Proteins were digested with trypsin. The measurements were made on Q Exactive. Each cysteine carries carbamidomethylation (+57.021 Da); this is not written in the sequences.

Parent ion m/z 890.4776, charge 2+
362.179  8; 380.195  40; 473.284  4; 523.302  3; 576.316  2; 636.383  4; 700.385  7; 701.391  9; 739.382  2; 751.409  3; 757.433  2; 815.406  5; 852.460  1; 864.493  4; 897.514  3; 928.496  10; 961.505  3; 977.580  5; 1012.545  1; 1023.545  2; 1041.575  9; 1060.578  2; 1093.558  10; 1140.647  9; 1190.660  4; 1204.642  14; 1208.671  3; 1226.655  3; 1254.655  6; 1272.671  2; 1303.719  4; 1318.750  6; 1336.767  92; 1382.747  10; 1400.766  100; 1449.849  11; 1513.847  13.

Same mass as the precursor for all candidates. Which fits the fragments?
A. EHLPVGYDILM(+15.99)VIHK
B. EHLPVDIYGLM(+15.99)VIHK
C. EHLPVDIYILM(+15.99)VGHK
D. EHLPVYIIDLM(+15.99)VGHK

D

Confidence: very strong, 99%
Fragment matches: {"362.179": "b(3)-H2O", "380.195": "b(3)", "523.302": "y(5)-CH4SO", "576.316": "b(5)", "636.383": "y(6)-CH4SO", "700.385": "y(6)", "701.391": "internal PVYIID", "739.382": "b(6)", "751.409": "y(7)-CH4SO", "757.433": "y(13)^2", "815.406": "y(7)", "852.460": "b(7)", "864.493": "y(8)-CH4SO", "928.496": "y(8)", "977.580": "y(9)-CH4SO", "1041.575": "y(9)", "1140.647": "y(10)-CH4SO", "1204.642": "y(10)", "1303.719": "y(11)", "1336.767": "y(12)-CH4SO", "1382.747": "y(12)-H2O", "1400.766": "y(12)", "1449.849": "y(13)-CH4SO", "1513.847": "y(13)"}